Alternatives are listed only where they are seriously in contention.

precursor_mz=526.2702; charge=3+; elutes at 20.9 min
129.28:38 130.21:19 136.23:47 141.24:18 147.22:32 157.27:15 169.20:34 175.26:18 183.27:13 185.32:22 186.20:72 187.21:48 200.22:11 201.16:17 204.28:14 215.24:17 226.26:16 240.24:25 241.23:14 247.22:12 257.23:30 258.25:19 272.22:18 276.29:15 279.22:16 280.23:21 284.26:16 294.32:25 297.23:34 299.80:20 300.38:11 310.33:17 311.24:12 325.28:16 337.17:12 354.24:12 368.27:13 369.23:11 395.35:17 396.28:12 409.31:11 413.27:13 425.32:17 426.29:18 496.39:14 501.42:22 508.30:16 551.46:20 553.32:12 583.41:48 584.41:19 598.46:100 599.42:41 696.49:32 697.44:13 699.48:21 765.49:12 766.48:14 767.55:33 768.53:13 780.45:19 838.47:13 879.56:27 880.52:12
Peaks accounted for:
b2: 186.20
y5: 583.41
y1-H2O or b3++: 129.28
b2-NH3: 169.20
y7: 767.55
y1: 147.22
y6: 696.49
b3: 257.23
y2: 294.32
b3-NH3: 240.24
y5 isotope: 584.41
y3: 395.35
b5: 425.32
y2-H2O: 276.29
y4: 496.39
y7 isotope: 768.53
y6 isotope: 697.44
b6: 553.32
b4: 354.24
Proposed peptide: ANAPAQEQAISTTFK
ID confidence: confident
Modified residues: none; Elemental formula: C68H109N19O24; Intensity explained: 35%; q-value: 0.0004; From protein: Thioredoxin, mitochondrial (410120, A0A7M7R5Z5); Protein positions: 19-33; Taxon: Apis mellifera; Precursor neutral mass: 1575.789 Da; Residues whose order the peaks leave open: A1-N2, E7-Q8

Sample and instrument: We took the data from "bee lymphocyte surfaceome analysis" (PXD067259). organism=Apis mellifera. Recorded for this sample: material: hemocytes; extract: cell-surface tryptic shaving peptides. Digested with trypsin. Precursors were fragmented using HCD; instrument: Orbitrap Exploris 240. Fragments were measured at unit resolution, so match them within 0.5 m/z.